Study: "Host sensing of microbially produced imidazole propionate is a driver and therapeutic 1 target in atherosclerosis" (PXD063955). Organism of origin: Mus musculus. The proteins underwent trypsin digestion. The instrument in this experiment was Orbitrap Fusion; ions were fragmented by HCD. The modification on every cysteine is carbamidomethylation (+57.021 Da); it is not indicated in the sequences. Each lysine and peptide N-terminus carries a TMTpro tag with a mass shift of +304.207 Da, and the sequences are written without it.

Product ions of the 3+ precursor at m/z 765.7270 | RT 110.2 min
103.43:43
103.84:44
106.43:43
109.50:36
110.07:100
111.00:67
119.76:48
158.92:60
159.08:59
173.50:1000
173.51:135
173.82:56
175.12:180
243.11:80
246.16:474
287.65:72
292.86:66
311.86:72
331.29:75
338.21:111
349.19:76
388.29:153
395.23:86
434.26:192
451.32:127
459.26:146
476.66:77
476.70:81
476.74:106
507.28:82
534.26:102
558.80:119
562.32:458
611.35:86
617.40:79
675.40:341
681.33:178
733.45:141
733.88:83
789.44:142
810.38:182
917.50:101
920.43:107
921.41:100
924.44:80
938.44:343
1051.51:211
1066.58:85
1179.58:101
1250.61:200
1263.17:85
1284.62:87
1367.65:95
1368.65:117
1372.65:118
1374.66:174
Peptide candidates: {"EQINQQAQLQEFGQSSR": "99%"}
PTMs: only the fixed ones | Calculated monoisotopic mass: 2294.1576 Da | Share of listed intensity explained: 38% | Cleavages seen: 14 of 16 | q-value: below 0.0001 | Organism: Mus musculus | Observed mass: 2294.159 Da
Interpreted peaks: 175.12 is y1, 349.19 is y3, 534.26 is y5, 681.33 is y6, 810.38 is y7, 938.44 is y8, 1051.51 is y9, 1179.58 is y10, 1250.61 is y11, 434.26 is b1, 562.32 is b2, 675.40 is b3, 789.44 is b4, 917.50 is b5, 920.43 is y8-H2O, 921.41 is y8-NH3